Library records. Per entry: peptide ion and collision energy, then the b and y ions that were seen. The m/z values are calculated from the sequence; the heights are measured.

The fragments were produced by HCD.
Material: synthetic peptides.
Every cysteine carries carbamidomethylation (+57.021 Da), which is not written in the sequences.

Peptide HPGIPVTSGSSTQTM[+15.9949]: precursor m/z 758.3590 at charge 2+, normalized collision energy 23
166.0532/369[y1+] 235.1190/181[b2+] 267.1009/957[y2+] 395.1595/171[y3+]
405.2245/387[b4+] 496.2072/91[y4+] 561.2829/34[b12++] 583.2392/73[y5+]
601.3456/277[b6+] 625.3122/88[b13++] 670.2712/54[y6+] 675.8361/379[b14++]
702.3933/114[b7+] 789.4254/91[b8+] 814.3247/127[y8+] 846.4468/76[b9+]
915.3724/243[y9+] 933.4789/184[b10+] 1020.5109/197[b11+] 1111.4935/327[y11+]
1121.5586/267[b12+] 1249.6172/999[b13+] 1281.5991/57[y13+] 1350.6648/318[b14+]

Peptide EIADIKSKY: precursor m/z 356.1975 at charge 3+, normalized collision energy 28
182.0812/156[y1+] 243.1339/12[b2+] 263.1552/39[y4++] 310.1761/44[y2+]
319.6972/712[y5++] 377.2107/328[y6++] 397.2082/225[y3+] 412.7292/999[y7++]
443.2556/16[b8++] 469.2713/48[y8++] 525.3031/455[y4+] 638.3872/145[y5+]
753.4141/88[y6+] 824.4512/22[y7+]

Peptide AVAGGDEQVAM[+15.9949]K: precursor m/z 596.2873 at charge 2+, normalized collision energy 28
147.1128/65[y1+] 171.1128/580[b2+] 242.1499/127[b3+] 294.1482/93[y2+]
299.1714/31[b4+] 356.1928/7[b5+] 365.1853/228[y3+] 418.6945/12[y7++]
447.2053/43[y8++] 464.2537/105[y4+] 471.2198/12[b6+] 475.7160/69[y9++]
511.2346/353[y10++] 560.7688/40[y11++] 592.3123/86[y5+] 600.2624/11[b7+]
721.3549/121[y6+] 728.3210/57[b8+] 827.3893/19[b9+] 836.3818/84[y7+]
893.4033/197[y8+] 898.4265/11[b10+] 950.4247/582[y9+] 1021.4619/999[y10+]
1045.4619/7[b11+]

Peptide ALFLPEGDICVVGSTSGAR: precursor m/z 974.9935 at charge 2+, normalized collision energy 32
175.1190/41[y1+] 185.1284/389[b2+] 303.1775/19[y3+] 332.1969/999[b3+]
390.2096/30[y4+] 445.2809/52[b4+] 491.2572/36[y5+] 578.2892/44[y6+]
635.3107/280[y7+] 734.3792/175[y8+] 752.8566/375[y15++] 809.3987/73[y16++]
833.4476/86[y9+] 843.4247/12[b8+] 993.4782/209[y10+] 1106.5623/143[y11+]
1221.5892/40[y12+] 1278.6107/138[y13+] 1407.6533/54[y14+] 1504.7061/695[y15+]
1617.7900/23[y16+]

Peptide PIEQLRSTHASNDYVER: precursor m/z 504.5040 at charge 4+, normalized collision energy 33
175.1190/526[y1+] 202.1186/39[y3++] 211.1441/270[b2+] 283.6503/47[y4++]
304.1616/437[y2+] 340.1867/96[b3+] 354.8612/584[b9+++] 369.2189/80[b6++]
378.5403/229[b10+++] 403.2299/999[y3+] 407.5509/422[b11+++] 441.7012/23[y7++]
445.5652/146[b12+++] 463.2587/129[b8++] 468.2453/50[b4+] 477.2198/62[y8++]
483.9075/741[b13+++] 531.7881/624[b9++] 538.2620/26[b14+++] 545.7493/82[y9++]
559.2764/111[y14+++] 566.2933/782[y4+] 567.3067/347[b10++] 602.2906/817[y15+++]
610.8228/136[b11++] 639.9853/931[y16+++] 667.8442/88[b12++] 681.3203/442[y5+]
725.3577/393[b13++] 774.3817/44[y13++] 795.3632/411[y6+] 806.8893/38[b14++]
824.4625/31[b7+] 838.4109/75[y14++] 882.3952/466[y7+] 902.9323/62[y15++]
925.5101/119[b8+] 953.4323/172[y8+]

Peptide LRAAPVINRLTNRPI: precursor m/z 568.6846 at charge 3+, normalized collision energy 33
132.1019/33[y1+] 206.6370/20[b4++] 229.1547/340[y2+] 255.1634/133[b5++]
270.1924/98[b2+] 304.6976/16[b6++] 341.2296/23[b3+] 361.2396/20[b7++]
412.2667/136[b4+] 435.2694/29[y7++] 492.2909/30[y8++] 496.3116/178[b9++]
499.2987/69[y4+] 548.8329/25[y9++] 552.8536/50[b10++] 600.3464/185[y5+]
603.3775/42[b11++] 608.3879/428[b6+] 646.8935/312[y11++] 660.3989/114[b12++]
682.4120/197[y12++] 713.4304/214[y6+] 717.9306/999[y13++] 721.4719/111[b7+]
835.5148/37[b8+]

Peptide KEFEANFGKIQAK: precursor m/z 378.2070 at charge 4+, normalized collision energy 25
147.1128/290[y1+] 218.1499/213[y2+] 258.1448/182[b2+] 264.4973/98[y7+++]
267.6316/42[b4++] 294.1974/90[y5++] 322.7081/637[y6++] 346.2085/138[y3+]
396.2423/999[y7++] 405.2133/491[b3+] 453.2638/303[y8++] 459.2926/432[y4+]
488.7823/146[y9++] 534.2559/443[b4+] 587.3875/93[y5+] 605.2930/214[b5+]
644.4090/452[y6+] 719.3359/73[b6+] 791.4774/71[y7+]

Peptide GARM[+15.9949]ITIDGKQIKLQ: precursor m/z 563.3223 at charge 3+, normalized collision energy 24
129.0659/25[b2+] 147.0764/511[y1+] 260.1605/223[y2+] 285.1670/37[b3+]
315.2027/45[y5++] 323.6707/100[b6++] 379.2502/77[y6++] 380.2127/28[b7++]
388.2554/109[y3+] 407.7609/999[y7++] 437.7262/66[b8++] 465.2744/126[y8++]
501.3395/165[y4+] 521.8164/46[y9++] 530.2844/92[b10++] 572.3402/27[y10++]
594.3137/119[b11++] 629.3981/277[y5+] 646.3341/131[b6+] 650.8557/123[b12++]
714.9032/208[b13++] 757.4930/20[y6+] 759.4182/98[b7+] 771.4453/324[b14++]
780.4505/25[y13++] 814.5145/30[y7+] 874.4451/350[b8+] 929.5414/80[y8+]
931.4666/58[b9+] 1042.6255/20[y9+] 1059.5615/39[b10+]